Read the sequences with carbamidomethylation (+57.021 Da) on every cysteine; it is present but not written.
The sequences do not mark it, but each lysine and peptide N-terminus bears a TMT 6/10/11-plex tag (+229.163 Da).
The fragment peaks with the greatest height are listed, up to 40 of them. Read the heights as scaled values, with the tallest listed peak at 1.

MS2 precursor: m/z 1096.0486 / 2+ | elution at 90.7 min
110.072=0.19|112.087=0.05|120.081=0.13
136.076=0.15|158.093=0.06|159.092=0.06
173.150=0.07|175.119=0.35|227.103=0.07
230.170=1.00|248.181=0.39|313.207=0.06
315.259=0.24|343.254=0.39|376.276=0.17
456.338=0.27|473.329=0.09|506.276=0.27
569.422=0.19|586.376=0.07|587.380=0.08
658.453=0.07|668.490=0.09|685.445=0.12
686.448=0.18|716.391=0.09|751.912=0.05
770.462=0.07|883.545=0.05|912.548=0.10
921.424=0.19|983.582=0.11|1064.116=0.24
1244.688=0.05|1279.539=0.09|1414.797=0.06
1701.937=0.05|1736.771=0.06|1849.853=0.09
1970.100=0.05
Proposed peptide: ILLVEDNEDNWDMLSR
Est. probability: 99%
Alternative assignments: nothing close
Mods: only the fixed ones | Error: -0.1 ppm | Intensity explained: 53% | Measured neutral mass: 2190.083 Da
Annotated peaks: 112.087 = imm(R-NH3); 158.093 = y1-NH3; 159.092 = imm(W); 175.119 = y1; 230.170 = tag ion; 315.259 = a1; 343.254 = b1; 456.338 = b2; 506.276 = y4; 569.422 = b3; 668.490 = b4; 921.424 = y7; 1279.539 = y10

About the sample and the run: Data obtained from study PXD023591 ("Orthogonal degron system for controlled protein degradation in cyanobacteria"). The material is from Synechococcus elongatus PCC 7942 = FACHB-805. The sample: strain: PCC 7942; method: TMT labelling, nanoLC-MS/MS Q Exactive HF-X, HCD DDA; mixed conditions: uninduced, 2 h induced, 4 h induced degron system (3 replicates each). Protease: trypsin.